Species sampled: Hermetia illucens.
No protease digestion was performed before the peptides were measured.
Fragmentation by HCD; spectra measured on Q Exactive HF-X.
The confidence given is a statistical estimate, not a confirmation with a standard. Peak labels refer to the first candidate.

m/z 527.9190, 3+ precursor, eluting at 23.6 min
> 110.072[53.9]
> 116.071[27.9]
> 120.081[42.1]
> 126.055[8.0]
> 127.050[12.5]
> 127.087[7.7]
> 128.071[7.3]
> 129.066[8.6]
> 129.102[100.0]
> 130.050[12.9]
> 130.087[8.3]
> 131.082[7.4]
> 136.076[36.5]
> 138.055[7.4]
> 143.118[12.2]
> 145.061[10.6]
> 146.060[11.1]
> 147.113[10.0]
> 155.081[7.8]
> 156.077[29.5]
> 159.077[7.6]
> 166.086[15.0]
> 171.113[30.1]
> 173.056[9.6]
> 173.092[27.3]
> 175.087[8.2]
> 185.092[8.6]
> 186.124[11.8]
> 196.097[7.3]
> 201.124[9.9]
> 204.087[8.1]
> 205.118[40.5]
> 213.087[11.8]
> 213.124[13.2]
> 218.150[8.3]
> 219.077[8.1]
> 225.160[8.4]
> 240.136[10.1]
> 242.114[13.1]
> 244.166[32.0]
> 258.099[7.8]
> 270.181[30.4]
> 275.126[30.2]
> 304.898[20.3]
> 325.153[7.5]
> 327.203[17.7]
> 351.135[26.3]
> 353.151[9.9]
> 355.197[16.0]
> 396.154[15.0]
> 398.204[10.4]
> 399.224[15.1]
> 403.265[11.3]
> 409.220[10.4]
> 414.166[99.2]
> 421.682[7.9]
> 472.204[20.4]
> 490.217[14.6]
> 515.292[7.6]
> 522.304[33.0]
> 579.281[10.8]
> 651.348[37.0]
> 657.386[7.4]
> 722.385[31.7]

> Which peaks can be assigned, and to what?
166.086 [y1] | 409.220 [y3] | 522.304 [y4] | 651.348 [y5] | 722.385 [y6] | 275.126 [b2] | 490.217 [b5] | 472.204 [b5-H2O] | 421.682 [b9-H2O 2+] | 110.072 [H immonium] | 120.081 [F immonium]

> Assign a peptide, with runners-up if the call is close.
#1 HHGGTPDGTAEIRSF (prob. 0.99)

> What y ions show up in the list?
y1, y3, y4, y5 and y6.